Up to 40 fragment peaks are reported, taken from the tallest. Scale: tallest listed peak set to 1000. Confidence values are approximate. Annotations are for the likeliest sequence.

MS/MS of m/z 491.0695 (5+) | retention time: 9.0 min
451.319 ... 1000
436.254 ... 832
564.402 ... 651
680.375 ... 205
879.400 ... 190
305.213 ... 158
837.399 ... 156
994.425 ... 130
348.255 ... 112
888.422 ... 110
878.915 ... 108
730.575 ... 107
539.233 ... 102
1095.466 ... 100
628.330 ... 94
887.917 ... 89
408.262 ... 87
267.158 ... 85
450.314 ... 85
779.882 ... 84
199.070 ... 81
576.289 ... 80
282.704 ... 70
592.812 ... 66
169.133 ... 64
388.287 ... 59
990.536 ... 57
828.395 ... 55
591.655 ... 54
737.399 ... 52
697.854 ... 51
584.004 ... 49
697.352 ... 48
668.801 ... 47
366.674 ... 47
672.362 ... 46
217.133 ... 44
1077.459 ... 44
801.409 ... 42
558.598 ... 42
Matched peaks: y1 451.319; y2 564.402; y2²⁺ 282.704; b1 436.254; b3 680.375; b6 990.536; b8²⁺ 592.812; b9²⁺ 628.330; b12²⁺ 779.882; b13²⁺ 837.399; b14²⁺ 887.917; b13-H2O²⁺ 828.395; b14-H2O²⁺ 878.915; b14-NH3²⁺ 879.400; a1 408.262; int PVNHGA 576.289; whole tag 305.213; b14²⁺ 13C 888.422
Best hit: [TMTpro]-MPFPVNHGASSEDTLLK[TMTpro]
Reliability: very high, 99%
Molecular formula: C97[13C]14H177N23[15N]4O32S
Explained intensity: 73%
Bonds covered: 10 of 16
Protein: Ubiquitin carboxyl-terminal hydrolase isozyme L1 (UCHL1, P09936)
Precursor neutral mass: 2450.311 Da

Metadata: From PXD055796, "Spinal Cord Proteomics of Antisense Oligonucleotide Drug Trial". The origin of the sample is Homo sapiens. Conditions of this sample: run type: fraction series; material: spinal cord tissue; extract: high-pH reversed-phase peptide fraction; fraction: 06. Enzymatic digestion was performed using trypsin. Fragment spectra were generated by HCD and measured on Orbitrap Astral.